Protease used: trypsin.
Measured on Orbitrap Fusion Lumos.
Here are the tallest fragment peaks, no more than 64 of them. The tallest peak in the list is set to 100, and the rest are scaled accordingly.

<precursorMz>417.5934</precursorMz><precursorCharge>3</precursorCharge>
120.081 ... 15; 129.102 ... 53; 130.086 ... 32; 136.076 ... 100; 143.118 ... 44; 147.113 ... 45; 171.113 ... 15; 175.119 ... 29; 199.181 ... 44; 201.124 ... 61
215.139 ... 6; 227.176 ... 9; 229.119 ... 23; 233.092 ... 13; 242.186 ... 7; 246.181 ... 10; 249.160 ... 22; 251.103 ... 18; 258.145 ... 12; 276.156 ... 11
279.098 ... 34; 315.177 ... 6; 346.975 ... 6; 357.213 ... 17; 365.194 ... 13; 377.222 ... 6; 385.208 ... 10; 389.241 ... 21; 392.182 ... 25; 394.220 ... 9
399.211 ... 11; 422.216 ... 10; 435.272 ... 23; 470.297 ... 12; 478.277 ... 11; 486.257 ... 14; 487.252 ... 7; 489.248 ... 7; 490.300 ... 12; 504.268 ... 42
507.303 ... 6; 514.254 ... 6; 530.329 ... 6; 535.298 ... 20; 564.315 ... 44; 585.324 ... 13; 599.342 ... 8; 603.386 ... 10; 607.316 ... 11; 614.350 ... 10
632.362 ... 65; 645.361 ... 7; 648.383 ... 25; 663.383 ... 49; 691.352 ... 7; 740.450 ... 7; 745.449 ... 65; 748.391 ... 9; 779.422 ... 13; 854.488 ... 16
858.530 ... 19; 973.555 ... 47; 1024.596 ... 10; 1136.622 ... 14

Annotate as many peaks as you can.
147.113: y_1
246.181: y_2
377.222: y_3
490.300: y_4
603.386: y_5
740.450: y_6
854.488: y_7
1024.596: y_9
227.176: b_2
648.383: b_6
129.102: y_1-H2O
130.086: y_1-NH3
199.181: a_2

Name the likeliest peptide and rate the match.
LIGINHILMVK - 99%
Probably co-isolated: LYDIIKDLEK (3+), giving y_2 276.156, y_3 389.241, b_3 392.182, y_4 504.268, y_5 632.362, y_6 745.449, y_7 858.530, y_8 973.555, y_9 1136.622